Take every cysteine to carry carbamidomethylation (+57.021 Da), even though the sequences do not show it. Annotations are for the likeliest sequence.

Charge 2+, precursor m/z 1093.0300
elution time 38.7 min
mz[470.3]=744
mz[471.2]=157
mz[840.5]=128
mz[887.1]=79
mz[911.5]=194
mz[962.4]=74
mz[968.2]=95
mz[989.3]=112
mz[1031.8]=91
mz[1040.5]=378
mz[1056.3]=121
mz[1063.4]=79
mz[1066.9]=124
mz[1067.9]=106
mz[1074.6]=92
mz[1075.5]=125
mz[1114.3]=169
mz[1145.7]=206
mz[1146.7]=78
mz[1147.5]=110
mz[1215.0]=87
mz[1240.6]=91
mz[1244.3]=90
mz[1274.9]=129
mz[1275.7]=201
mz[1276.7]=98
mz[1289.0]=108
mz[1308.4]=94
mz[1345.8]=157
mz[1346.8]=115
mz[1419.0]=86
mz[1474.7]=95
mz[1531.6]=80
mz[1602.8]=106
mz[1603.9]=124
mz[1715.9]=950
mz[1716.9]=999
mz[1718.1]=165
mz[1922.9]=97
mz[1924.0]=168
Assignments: y5 (470.3), y5 isotope (471.2), y8 (840.5), y9 (911.5), y10 (1040.5), b9 (1074.6), b10 (1145.7), b10 isotope (1146.7), y12 (1240.6), b12 (1345.8), b12 isotope (1346.8), b14 (1602.8), b14 isotope (1603.9), b15 (1715.9), b15 isotope (1716.9)
Plausible peptides:
  YEPVITEIEAEAQELPPAGE (0.90)
Modifications: none | Monoisotopic mass: 2184.0474 Da | Error: -0.9 ppm | Explained intensity: 62% | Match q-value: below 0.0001 | Protein: Sigma E factor regulator (B2M23_08890, A0AAC9W2F8) | Position in protein: 130-149 | Taxon: Eubacterium limosum | Residues whose order the peaks leave open: Y1-I8, Q13-E14, P16-E20

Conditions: Organism(s): Eubacterium limosum. Experimental condition: strain: ATCC 8486; material: cells; medium: defined medium with 50 mM proline betaine; treatment: growth substrate proline betaine. Proteins were subjected to digestion with trypsin. Tandem mass spectra were obtained on Orbitrap Fusion. Fragment m/z values are accurate only to about 0.5.